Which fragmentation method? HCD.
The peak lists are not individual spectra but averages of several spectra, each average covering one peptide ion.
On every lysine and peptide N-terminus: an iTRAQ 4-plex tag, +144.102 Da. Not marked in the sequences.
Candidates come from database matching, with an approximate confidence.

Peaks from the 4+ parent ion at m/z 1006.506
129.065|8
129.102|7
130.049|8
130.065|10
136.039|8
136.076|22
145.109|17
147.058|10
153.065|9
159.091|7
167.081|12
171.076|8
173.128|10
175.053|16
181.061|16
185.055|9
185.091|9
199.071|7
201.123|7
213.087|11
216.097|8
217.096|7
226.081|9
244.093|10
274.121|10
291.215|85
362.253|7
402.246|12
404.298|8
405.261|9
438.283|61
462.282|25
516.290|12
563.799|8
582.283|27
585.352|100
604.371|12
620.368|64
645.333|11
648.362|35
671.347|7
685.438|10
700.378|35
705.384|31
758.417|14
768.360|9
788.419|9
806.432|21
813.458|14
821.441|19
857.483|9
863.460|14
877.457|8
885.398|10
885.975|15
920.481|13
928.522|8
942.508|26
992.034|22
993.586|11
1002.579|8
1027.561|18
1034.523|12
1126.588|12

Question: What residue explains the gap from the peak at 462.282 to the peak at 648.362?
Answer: For a gap of 186.080, the match is tryptophan (W), with residue mass 186.079.

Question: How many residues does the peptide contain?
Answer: 32 residues.

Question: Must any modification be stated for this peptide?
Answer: Negative.

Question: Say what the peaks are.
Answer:
291.22 y(1)
438.28 y(2)
585.35 y(3)
700.38 y(4)
813.46 y(5)
942.51 y(6)
1126.59 y(8)
563.80 y(8)²⁺
821.44 y(11)²⁺
992.03 y(14)²⁺
1027.56 y(15)²⁺
405.26 b(2)
462.28 b(3)
648.36 b(4)
705.38 b(5)
806.43 b(6)
863.46 b(7)
920.48 b(8)
1034.52 b(9)
877.46 y(12)-NH3²⁺
788.42 b(6)-H2O
620.37 a(4)
167.08 int PS-H2O
173.13 int SL-CO
185.09 int PS
201.12 int SL
216.10 int NT
226.08 int NE-H2O
244.09 int NE
402.25 int EK
516.29 int EKN
645.33 int EKNE
159.09 imm(W)
145.11 whole tag

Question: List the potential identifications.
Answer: LFGWGTGGNEFDENTSLAVIEKNEPSEIDFFK (prob. 0.99)